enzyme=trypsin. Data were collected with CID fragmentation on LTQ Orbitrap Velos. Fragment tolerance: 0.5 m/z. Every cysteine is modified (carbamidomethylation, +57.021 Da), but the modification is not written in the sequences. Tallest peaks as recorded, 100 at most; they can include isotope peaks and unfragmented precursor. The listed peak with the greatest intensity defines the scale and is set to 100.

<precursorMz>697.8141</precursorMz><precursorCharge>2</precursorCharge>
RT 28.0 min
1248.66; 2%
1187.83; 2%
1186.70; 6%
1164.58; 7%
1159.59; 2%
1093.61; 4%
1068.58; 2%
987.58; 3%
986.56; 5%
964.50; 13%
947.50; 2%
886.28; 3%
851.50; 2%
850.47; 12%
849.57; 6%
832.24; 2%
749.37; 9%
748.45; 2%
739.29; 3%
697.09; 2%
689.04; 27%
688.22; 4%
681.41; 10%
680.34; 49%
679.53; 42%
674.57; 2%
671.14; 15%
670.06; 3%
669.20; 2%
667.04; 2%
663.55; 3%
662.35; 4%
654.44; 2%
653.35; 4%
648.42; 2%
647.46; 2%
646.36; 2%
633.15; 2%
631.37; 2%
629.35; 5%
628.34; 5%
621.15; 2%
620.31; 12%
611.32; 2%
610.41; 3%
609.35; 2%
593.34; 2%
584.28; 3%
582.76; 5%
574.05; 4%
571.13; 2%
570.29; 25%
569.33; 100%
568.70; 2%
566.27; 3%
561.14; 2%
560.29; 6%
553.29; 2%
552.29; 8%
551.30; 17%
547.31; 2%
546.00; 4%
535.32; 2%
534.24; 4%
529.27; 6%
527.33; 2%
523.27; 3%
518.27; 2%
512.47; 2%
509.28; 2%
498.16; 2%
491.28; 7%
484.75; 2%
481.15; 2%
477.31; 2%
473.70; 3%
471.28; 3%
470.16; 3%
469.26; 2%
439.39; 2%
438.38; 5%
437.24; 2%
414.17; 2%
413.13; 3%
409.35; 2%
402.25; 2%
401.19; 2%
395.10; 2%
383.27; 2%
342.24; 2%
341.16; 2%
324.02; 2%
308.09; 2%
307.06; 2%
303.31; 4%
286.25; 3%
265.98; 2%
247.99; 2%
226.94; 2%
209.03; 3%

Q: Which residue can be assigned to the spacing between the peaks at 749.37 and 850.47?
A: Gap of 101.10 observed, consistent with residue mass 101.05 for threonine (T).

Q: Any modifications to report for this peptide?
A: None.

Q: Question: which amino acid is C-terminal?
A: K = lysine.

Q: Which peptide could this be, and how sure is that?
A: ETAENTEECIAK (0.99)

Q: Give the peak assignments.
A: b4-H2O 413.13; y4 491.28; y9++ 547.31; y10++ 582.76; y5 620.31; y5 M+1 621.15; b6-H2O 628.34; b6-NH3 629.35; b6 646.36; prec-H2O++ 689.04; y6 749.37; y7 850.47; y7 M+1 851.50; b8-H2O 886.28; y8-NH3 947.50; y8 964.50; y9 1093.61; y10 1164.58

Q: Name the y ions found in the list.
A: y4, y5, y6, y7, y8, y9 and y10.

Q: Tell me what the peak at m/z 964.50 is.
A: m/z 964.50 corresponds to y8, i.e. the last 8 residues (NTEECIAK), charge 1+.